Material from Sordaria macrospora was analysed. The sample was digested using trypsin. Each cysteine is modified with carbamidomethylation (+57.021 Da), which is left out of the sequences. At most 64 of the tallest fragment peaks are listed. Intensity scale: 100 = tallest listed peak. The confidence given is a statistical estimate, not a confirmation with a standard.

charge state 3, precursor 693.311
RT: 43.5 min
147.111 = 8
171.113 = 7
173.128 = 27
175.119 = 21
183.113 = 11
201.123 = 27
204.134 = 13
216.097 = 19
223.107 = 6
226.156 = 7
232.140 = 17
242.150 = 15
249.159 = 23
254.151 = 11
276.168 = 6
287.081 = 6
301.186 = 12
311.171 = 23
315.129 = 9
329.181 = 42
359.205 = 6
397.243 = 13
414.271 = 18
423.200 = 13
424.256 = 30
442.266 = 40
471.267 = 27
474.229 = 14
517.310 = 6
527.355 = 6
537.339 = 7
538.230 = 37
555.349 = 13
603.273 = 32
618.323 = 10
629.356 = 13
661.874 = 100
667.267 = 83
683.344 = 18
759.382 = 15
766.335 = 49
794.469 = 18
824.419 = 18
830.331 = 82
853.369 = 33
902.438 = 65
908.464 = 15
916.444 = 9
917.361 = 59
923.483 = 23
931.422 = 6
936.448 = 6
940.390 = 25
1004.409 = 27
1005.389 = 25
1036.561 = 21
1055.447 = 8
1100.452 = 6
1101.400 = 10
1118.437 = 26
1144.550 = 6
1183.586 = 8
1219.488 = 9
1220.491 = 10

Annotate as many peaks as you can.
171.11 = int(GL), 173.13 = a2, 175.12 = y1, 183.11 = b2-18, 201.12 = b2, 216.10 = int(TN), 242.15 = int(AGL), 254.15 = b3-18, 276.17 = y2, 301.19 = a4, 311.17 = b4-18, 329.18 = b4, 359.21 = y3-64, 414.27 = a5, 423.20 = y3, 424.26 = b5-18, 442.27 = b5, 474.23 = y4-64, 527.36 = a6, 537.34 = b6-18, 538.23 = y4, 555.35 = b6, 603.27 = y5-64, 667.27 = y5, 766.34 = y6-64, 830.33 = y6, 853.37 = y7-64, 917.36 = y7, 1004.41 = y8, 1101.40 = y9-17, 1118.44 = y9, 1219.49 = y10, 1220.49 = y10 iso1

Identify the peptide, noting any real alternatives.
LSAGLIGSCTNSSYEDM[Oxidation]TR [high]

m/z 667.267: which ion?
The ion y5 accounts for m/z 667.267: the last 5 residues (EDMTR), charge 1+.